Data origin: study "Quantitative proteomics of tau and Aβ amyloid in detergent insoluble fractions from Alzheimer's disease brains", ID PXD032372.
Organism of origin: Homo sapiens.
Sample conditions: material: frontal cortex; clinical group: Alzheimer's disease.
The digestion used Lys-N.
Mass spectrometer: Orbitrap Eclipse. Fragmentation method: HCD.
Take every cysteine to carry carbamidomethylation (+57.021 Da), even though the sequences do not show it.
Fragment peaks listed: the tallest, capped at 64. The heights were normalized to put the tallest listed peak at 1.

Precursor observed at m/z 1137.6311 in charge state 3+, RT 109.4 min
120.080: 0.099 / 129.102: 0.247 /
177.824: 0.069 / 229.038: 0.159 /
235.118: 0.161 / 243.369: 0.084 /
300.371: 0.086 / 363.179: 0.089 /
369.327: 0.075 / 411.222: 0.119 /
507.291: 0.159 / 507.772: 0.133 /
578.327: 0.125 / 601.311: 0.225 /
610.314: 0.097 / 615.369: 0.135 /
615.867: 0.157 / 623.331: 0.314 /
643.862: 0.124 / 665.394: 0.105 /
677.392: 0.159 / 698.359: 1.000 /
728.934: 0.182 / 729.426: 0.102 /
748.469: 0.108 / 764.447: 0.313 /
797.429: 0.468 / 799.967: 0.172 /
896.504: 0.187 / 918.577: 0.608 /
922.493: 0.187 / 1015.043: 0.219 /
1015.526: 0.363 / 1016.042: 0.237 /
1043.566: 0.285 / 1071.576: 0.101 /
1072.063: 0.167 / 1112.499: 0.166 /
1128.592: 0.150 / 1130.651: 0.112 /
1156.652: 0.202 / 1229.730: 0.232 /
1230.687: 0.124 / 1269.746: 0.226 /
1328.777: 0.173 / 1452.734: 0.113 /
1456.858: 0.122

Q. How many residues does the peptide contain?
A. Residues: 32.

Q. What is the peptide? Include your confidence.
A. KLPPNVVAVPDVVQAAEDADILIFVVPHQFIG (99%)

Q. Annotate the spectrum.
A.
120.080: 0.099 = imm F / 129.102: 0.247 = ? /
177.824: 0.069 = ? / 229.038: 0.159 = ? /
235.118: 0.161 = PH internal / 243.369: 0.084 = ? /
300.371: 0.086 = ? / 363.179: 0.089 = PHQ internal /
369.327: 0.075 = ? / 411.222: 0.119 = VPDV internal /
507.291: 0.159 = PPNVV internal / 507.772: 0.133 = ? /
578.327: 0.125 = PPNVVA internal / 601.311: 0.225 = y5 /
610.314: 0.097 = ? / 615.369: 0.135 = b12(2+) /
615.867: 0.157 = b12(2+) 13C / 623.331: 0.314 = PHQFI internal /
643.862: 0.124 = ? / 665.394: 0.105 = ? /
677.392: 0.159 = ? / 698.359: 1.000 = y6 /
728.934: 0.182 = b14(2+) / 729.426: 0.102 = ? /
748.469: 0.108 = b7 / 764.447: 0.313 = b15(2+) /
797.429: 0.468 = y7 / 799.967: 0.172 = b16(2+) /
896.504: 0.187 = y8 / 918.577: 0.608 = b9 /
922.493: 0.187 = ? / 1015.043: 0.219 = b20(2+) /
1015.526: 0.363 = ? / 1016.042: 0.237 = ? /
1043.566: 0.285 = y9 / 1071.576: 0.101 = b21(2+) /
1072.063: 0.167 = ? / 1112.499: 0.166 = ? /
1128.592: 0.150 = ? / 1130.651: 0.112 = b11 /
1156.652: 0.202 = y10 / 1229.730: 0.232 = b12 /
1230.687: 0.124 = ? / 1269.746: 0.226 = y11 /
1328.777: 0.173 = b13 / 1452.734: 0.113 = ? /
1456.858: 0.122 = b14

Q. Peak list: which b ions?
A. b7, b9, b11, b12, b13, b14, b15, b16, b20 and b21.

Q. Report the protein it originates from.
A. Glycerol-3-phosphate dehydrogenase [NAD(+)], cytoplasmic (GPD1, P21695), residues 68 to 99.

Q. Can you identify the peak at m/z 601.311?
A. The ion at m/z 601.311 is y5, corresponding to the last 5 residues (HQFIG), charge 1+.